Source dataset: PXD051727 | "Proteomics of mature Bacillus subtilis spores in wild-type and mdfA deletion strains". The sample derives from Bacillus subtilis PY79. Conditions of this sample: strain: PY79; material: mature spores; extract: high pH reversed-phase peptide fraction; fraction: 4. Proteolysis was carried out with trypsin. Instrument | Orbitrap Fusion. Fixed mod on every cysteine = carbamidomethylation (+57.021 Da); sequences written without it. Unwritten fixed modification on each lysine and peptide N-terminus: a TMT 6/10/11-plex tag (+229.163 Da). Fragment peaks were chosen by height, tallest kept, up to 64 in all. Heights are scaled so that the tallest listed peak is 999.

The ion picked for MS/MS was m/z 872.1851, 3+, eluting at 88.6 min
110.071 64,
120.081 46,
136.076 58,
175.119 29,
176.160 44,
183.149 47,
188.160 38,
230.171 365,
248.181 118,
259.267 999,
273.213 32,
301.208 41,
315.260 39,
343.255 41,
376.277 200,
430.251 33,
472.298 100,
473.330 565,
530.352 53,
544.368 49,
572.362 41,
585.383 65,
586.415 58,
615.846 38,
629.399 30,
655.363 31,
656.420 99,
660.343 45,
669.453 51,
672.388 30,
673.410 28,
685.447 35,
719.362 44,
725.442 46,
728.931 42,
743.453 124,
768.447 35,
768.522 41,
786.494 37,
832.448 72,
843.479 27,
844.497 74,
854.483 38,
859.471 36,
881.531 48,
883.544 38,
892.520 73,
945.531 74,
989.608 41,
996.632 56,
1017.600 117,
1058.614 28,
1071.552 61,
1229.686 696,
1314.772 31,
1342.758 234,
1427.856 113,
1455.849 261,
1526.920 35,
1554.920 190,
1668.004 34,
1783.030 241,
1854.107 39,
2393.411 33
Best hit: AETEKPDLIVLDVM(ox)LPK - firm, 99%
Chemical formula: C110[13C]12H207N22[15N]3O34S
Intensity explained: 54%
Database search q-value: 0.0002
Protein match: Alkaline phosphatase synthesis transcriptional regulatory protein PhoP (phoP, P13792)
Taxon: Bacillus subtilis
Order not fixed by the main ion series: T3-E4, P6-D7, V13-M14
Matched peaks:
230.171: intact tag
273.213: a_1
301.208: b_1
376.277: y_1
430.251: b_2
473.330: y_2
586.415: y_3
660.343: b_4
669.453: y_4-CH4SO
768.522: y_5-CH4SO
883.544: y_6-CH4SO
989.608: a_5
996.632: y_7-CH4SO
1017.600: b_5
1229.686: b_7
1314.772: a_8
1342.758: b_8
1427.856: a_9
1455.849: b_9
1526.920: a_10
1554.920: b_10
1668.004: b_11
1783.030: b_12